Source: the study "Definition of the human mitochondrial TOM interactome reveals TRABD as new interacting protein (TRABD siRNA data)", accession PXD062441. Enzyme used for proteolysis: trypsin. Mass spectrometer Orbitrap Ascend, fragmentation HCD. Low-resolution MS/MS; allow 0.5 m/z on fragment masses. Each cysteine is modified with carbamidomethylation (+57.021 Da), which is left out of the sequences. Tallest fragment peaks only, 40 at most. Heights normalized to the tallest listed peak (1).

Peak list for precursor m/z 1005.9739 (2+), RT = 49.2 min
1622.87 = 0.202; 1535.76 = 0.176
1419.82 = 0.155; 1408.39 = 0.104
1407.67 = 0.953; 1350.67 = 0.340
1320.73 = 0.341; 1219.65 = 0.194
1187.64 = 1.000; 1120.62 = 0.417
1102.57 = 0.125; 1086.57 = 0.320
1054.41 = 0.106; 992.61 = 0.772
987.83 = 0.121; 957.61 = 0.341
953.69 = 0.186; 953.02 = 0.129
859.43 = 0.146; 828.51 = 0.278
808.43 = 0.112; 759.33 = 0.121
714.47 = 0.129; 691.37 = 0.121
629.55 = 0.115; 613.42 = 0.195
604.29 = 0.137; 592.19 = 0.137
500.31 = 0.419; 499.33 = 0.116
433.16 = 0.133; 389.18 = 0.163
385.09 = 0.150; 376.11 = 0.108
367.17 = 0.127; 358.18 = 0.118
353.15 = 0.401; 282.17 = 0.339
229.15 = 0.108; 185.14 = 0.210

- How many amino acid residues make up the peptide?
  Its length is 17 residues.

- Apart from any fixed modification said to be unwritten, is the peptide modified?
  Yes. Modification list: a heavy SILAC label on R17.

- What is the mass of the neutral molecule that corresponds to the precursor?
  Computed: 2009.933 Da. Method: (m/z − 1.00728) × 2.

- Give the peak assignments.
  y8+ at 992.61, y9+ at 1120.62, y11+ at 1320.73, y1+ at 185.14, y10+ at 1219.65, y12+ at 1419.82, b5+ at 592.19, y9-H2O+ at 1102.57, b6+ at 691.37, b3-H2O+ at 358.18, y6+ at 808.43, b3+ at 376.11

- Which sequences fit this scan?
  {"CTNSEVTVQPSPYLSYR(+10.01)": "99%"}

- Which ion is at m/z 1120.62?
  m/z 1120.62 represents y9+, namely the last 9 residues (QPSPYLSYR), charge 1+.

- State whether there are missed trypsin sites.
  Zero.